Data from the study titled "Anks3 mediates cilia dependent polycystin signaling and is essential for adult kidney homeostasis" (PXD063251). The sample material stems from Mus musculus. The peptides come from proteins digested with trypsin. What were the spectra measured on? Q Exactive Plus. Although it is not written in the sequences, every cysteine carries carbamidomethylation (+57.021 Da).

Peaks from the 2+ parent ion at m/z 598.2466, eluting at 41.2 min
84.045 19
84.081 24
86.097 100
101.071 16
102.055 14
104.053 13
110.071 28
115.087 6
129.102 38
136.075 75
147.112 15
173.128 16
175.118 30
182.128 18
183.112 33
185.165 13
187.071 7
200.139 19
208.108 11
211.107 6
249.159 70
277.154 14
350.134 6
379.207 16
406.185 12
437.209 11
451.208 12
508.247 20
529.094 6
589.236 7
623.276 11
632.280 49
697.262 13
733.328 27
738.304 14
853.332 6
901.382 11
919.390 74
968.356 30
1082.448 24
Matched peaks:
  175.118 y1+ +R
  379.207 y3+ +GF
  508.247 y4+ +E
  623.276 y5+ +D
  738.304 y6+ +D
  853.332 y7+ +D
  968.356 y8+ +D
  211.107 b2-NH3+
  101.071 a1+
  200.139 a2+
  589.236 prec-H2O++
  84.045 Imm-E-H2O
  102.055 Imm-E
ID: QVDDDDEGFR 0.99
Elemental formula: C48H70N14O22
Precursor mass error: -0.2 ppm
Explained intensity: 22%
Backbone bonds with an ion: 7 of 9
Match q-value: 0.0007
From protein: Nuclear cap-binding protein subunit 1 (Ncbp1, Q3UYV9)
Species: Mus musculus
Precursor neutral mass: 1194.479 Da
Peptide ends: one end was not made by the enzyme
Residues whose order the peaks leave open: Q1-V2, G8-F9